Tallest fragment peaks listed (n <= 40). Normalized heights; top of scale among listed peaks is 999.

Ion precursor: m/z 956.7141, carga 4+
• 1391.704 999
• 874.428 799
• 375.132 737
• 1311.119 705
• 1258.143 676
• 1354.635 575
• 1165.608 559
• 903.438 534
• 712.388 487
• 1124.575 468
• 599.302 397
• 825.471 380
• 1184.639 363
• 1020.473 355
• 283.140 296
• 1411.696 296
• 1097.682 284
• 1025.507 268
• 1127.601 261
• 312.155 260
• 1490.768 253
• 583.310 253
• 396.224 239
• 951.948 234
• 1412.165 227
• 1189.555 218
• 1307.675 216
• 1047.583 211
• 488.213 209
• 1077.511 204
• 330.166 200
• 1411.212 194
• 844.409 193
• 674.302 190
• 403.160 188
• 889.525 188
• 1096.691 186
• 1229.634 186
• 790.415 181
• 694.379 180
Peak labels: 1047.583 y10 | 1184.639 y11 +H | 951.948 y17^2 | 1020.473 y18^2 +H | 1311.119 y24^2 | 874.428 y24^3 | 1354.635 y25^2 +S | 903.438 y25^3 | 1411.212 y26^2 +I | 375.132 b3 +NVC(+58.01) | 488.213 b4 +L | 674.302 b5 +W | 312.155 internal DTL-H2O | 330.166 internal DTL | 403.160 internal WDT
Peptide: NVC(+58.01)LWDTLISPGNSLIHGFTC(+58.01)HDHGATVLQYAPK - highly likely, 90%
Mods: carboxymethylation on C3 and carboxymethylation on C21 | Elemental formula: C170H255N45O52S2 | Matched intensity: 42% | Backbone bonds with an ion: 10 of 33 | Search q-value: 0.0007 | Observed mass: 3822.827 Da

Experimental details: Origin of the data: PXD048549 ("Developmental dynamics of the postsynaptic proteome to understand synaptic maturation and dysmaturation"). Species listed for the study: Callithrix jacchus and Mus musculus. The study tracks how the protein composition of the postsynaptic density changes during brain development in mice (2 to 12 weeks) and common marmosets (0 to 24 months) using label-free proteomics of purified postsynaptic density fractions. This dataset holds a single marmoset brain run, so it supports no within-dataset comparison. Conditions of this sample: health: normal; time: adult; extract: postsynaptic density fraction. Protease for the digest: trypsin. MS2 spectra: HCD, acquired on Q Exactive HF-X.